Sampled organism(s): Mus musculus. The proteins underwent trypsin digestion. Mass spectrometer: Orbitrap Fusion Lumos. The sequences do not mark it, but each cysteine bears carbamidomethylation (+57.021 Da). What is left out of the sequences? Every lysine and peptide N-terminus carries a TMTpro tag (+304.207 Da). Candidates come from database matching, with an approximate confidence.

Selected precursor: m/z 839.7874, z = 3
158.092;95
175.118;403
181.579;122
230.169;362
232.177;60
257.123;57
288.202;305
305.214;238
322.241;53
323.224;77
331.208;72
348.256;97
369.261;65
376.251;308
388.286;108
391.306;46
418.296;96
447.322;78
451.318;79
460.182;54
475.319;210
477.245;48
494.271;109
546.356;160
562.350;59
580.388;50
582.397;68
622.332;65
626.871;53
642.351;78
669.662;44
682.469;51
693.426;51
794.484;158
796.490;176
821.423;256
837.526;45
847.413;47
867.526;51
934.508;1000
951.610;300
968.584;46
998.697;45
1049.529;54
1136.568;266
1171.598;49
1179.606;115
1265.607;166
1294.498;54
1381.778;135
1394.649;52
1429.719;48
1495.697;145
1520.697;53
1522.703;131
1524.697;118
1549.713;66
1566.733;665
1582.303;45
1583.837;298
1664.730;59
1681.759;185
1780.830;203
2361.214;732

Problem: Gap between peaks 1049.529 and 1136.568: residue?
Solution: Spacing 87.039 -> serine (S), residue mass 87.032.

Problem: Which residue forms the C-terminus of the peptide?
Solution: Arginine (R)

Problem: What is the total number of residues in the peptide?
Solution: Length: 17 residues.

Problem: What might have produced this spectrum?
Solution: KVDATEESDLAQQYGVR
Assignment confidence: 99%

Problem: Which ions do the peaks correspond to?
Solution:
175.118  y1
331.208  y3
494.271  y4
622.332  y5
821.423  y7
934.508  y8
1049.529  y9
1136.568  y10
1265.607  y11
1394.649  y12
1495.697  y13
1566.733  y14
1681.759  y15
1780.830  y16
369.261  b1++
951.610  b3
562.350  b5++
626.871  b6++
1381.778  b7
1583.837  b9
158.092  y1-NH3
477.245  y4-NH3
1549.713  y14-NH3
1664.730  y15-NH3
257.123  int(QQ)
305.214  cleaved tag